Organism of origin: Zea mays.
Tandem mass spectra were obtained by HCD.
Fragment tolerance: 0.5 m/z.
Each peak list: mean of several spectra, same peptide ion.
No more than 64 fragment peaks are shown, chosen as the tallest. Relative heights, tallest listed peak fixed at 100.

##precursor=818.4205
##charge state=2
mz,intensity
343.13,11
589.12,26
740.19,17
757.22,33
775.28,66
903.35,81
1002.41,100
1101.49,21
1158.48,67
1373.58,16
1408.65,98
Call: QVSYGVVKDENGNVK
Match probability: 0.90
Formula: C70H114N20O25
Intensity explained: 92%
Bond coverage: 6 of 14
What each peak is: [(775.28, "y7"), (903.35, "y8"), (1002.41, "y9"), (1101.49, "y10"), (1158.48, "y11"), (1408.65, "y13"), (343.13, "y3-NH3"), (757.22, "y7-H2O"), (1373.58, "b13-NH3")]